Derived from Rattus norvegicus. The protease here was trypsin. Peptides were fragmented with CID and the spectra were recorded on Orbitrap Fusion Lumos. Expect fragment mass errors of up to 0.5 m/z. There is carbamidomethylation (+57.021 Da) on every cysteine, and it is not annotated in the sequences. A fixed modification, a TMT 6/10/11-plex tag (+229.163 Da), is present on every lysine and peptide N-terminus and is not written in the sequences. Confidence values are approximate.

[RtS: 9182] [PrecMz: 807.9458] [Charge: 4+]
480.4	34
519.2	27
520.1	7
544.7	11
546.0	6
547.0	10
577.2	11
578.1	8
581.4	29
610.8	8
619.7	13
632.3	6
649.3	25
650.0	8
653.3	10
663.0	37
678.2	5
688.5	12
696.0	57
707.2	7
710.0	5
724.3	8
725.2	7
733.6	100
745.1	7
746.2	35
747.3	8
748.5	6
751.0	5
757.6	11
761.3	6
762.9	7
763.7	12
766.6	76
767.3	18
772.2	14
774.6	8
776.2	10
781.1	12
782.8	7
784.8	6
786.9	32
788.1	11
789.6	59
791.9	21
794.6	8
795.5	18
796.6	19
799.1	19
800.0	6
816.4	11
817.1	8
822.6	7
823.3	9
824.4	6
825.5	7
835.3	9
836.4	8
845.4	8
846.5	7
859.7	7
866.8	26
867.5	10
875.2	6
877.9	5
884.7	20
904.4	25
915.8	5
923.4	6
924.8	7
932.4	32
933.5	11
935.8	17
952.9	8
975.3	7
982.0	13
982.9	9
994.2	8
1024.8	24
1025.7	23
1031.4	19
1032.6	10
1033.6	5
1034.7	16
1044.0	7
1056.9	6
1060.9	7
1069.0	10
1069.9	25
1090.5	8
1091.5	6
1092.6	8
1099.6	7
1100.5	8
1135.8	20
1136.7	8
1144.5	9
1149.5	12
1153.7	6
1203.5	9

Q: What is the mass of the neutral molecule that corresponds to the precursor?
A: Take the m/z, subtract 1.00728, multiply what remains by 4, and you get 3227.754 Da.

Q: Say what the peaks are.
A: b13^3 733.6, b14^3 766.6, b12^3 696.0, b11^3 663.0, y6 746.2, b4^2 480.4, y8 932.4, b6^2 581.4, y4 519.2, y18^2 1135.8, y9 1031.4, y8 isotope 933.5, a3 or b8^2 816.4, y9 isotope 1032.6, y10 1144.5, y7 845.4, y4 isotope 520.1, b13^2 1099.6, y5 632.3, y13^2 751.0

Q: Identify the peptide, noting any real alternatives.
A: KCPDSDLKPQEVLVSVNIPCSR
Confidence in the match: almost certain, 99%

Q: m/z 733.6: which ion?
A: m/z 733.6 = b13^3; the first 13 residues (KCPDSDLKPQEVL), charge 3+.